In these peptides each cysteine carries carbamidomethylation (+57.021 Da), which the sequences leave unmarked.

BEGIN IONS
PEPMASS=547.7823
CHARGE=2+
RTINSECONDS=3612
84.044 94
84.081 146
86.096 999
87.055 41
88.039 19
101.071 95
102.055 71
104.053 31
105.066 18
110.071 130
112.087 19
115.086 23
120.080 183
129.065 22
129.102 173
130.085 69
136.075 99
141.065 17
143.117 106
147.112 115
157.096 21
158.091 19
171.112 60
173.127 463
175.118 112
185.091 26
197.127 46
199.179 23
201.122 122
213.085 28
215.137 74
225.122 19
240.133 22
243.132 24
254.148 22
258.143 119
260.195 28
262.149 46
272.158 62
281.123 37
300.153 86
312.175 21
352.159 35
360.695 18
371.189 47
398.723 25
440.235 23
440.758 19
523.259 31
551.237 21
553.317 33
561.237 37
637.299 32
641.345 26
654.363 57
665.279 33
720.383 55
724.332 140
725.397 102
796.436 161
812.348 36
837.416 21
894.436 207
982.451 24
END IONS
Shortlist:
- SIGLSNFNSR [99%]
Modified residues: none
Molecular formula: C46H75N15O16
Mass error: -1.4 ppm
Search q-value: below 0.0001
From protein: alcohol dehydrogenase (NADP(+)) (AKR1A1, A0A671UXD9)
Location: 192-201
Species: Sparus aurata
Measured neutral mass: 1093.550 Da
Peak labels: 86.096 [imm L/I], 87.055 [imm N], 112.087 [imm R-NH3], 120.080 [imm F], 143.117 [int IG-CO], 158.091 [y1-NH3], 171.112 [int IG], 173.127 [a2], 175.118 [y1], 201.122 [b2], 240.133 [b3-H2O], 258.143 [b3], 262.149 [y2], 523.259 [y4], 637.299 [y5], 724.332 [y6], 837.416 [y7], 894.436 [y8]

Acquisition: Organism of origin: Sparus aurata. Conditions of this sample: material: skin mucus; treatment: hypoxia. The protein sample was treated with trypsin for digestion. The instrument was Q Exactive.